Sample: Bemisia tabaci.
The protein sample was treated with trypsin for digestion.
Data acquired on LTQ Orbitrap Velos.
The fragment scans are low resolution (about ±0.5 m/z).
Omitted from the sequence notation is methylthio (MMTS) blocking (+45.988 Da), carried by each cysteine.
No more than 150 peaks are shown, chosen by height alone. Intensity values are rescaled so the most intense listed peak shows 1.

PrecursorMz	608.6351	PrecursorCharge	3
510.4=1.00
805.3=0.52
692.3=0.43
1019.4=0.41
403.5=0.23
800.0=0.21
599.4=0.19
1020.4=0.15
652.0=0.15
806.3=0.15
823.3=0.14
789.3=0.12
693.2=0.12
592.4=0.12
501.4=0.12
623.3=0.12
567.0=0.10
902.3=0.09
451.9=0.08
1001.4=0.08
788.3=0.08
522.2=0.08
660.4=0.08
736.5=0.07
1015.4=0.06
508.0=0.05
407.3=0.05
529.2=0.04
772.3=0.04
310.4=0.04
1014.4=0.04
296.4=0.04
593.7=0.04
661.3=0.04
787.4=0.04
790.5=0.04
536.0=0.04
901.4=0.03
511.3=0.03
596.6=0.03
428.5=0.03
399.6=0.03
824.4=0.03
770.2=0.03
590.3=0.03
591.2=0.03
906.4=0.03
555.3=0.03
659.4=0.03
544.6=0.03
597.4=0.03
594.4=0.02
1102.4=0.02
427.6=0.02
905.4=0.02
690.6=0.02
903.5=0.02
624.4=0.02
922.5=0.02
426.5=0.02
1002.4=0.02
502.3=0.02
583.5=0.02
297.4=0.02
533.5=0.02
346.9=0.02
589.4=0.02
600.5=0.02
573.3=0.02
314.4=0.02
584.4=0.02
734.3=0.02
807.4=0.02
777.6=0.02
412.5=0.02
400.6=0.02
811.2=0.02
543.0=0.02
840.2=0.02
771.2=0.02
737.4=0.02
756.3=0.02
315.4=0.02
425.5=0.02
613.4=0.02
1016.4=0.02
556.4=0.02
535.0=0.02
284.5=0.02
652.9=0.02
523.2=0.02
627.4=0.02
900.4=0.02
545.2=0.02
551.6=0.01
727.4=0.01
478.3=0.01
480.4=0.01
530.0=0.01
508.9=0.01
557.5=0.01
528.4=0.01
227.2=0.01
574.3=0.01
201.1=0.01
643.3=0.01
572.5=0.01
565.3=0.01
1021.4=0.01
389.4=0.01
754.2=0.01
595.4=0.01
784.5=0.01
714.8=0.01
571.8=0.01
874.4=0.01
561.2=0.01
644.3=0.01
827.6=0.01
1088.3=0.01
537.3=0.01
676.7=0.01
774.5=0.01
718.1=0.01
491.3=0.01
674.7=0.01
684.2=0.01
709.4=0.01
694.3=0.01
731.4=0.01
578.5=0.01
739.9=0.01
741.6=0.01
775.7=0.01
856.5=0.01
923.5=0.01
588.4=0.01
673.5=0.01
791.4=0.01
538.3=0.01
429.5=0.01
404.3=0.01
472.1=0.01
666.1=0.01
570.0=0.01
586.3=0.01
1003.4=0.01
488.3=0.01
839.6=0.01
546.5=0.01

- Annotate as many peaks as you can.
  - y3, 407.3
- b8++, 451.9
- b9++ or y9-H2O++, 501.4
- y9++, 510.4
- y4, 522.2
- y4 isotope, 523.2
- b5, 529.2
- b5 isotope, 530.0
- y10++, 567.0
- b11-H2O++, 592.4
- y5, 623.3
- y5 isotope, 624.4
- b12++, 652.0
- b6, 692.3
- b6 isotope, 693.2
- y6, 736.5
- y6 isotope, 737.4
- b7-H2O, 787.4
- b7-NH3, 788.3
- b7, 805.3
- y7, 823.3
- y7 isotope, 824.4
- b8, 902.3
- b8 isotope, 903.5
- y8, 922.5
- y8 isotope, 923.5
- b9, 1001.4
- y9, 1019.4
- y9 isotope, 1020.4

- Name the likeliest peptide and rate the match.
  MADPNYIPVSLTDPYK (0.99)